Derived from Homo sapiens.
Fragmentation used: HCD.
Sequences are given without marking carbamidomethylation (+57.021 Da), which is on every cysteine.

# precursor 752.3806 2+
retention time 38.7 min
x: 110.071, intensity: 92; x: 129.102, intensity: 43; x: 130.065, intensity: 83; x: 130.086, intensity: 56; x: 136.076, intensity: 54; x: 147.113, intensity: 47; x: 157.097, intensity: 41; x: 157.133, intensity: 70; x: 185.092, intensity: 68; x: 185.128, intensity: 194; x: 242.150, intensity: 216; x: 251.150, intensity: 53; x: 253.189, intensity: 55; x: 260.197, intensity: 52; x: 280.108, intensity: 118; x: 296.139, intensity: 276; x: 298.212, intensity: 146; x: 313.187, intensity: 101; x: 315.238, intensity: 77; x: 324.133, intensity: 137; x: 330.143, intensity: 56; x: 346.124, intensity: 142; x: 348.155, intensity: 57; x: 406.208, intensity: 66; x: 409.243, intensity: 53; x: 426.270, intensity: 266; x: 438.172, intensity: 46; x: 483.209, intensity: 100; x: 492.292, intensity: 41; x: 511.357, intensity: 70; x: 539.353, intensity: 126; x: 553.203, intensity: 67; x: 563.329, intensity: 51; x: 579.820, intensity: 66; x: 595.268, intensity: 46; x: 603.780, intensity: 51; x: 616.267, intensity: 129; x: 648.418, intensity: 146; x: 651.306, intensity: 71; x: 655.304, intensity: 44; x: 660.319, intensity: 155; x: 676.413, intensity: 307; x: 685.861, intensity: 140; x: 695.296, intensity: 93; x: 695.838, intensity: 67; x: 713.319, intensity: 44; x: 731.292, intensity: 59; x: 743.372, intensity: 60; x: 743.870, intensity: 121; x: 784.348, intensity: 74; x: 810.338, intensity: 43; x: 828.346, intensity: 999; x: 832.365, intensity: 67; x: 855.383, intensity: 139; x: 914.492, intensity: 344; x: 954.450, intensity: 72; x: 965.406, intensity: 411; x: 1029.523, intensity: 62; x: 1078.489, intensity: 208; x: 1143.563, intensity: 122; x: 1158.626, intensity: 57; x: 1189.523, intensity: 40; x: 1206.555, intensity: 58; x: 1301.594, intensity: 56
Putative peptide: LALQLHPDRNPDD (confidence 99%)
Mass error: -0.7 ppm | Matched intensity: 65% | Cleavages seen: 10 of 12 | Protein's organism: Homo sapiens | Observed mass: 1502.747 Da | Stretches of unproven order: R9-N10, P11-D12
Labelled peaks: 346.124 = y3, 616.267 = y5, 731.292 = y6, 828.346 = y7, 965.406 = y8, 483.209 = y8++, 1078.489 = y9, 1206.555 = y10, 603.780 = y10++, 660.319 = y11++, 695.838 = y12++, 185.128 = b2, 298.212 = b3, 426.270 = b4, 539.353 = b5, 676.413 = b6, 1158.626 = b10, 579.820 = b10++, 685.861 = b12++, 810.338 = y7-H2O, 1189.523 = y10-NH3, 595.268 = y10-NH3++, 409.243 = b4-NH3, 157.133 = a2, 511.357 = a5, 648.418 = a6, 743.372 = parent-H2O++, 743.870 = parent-NH3++, 242.150 = internal LQ, 251.150 = internal LH, 313.187 = internal ALQ, 492.292 = internal LQLH, 110.071 = imm H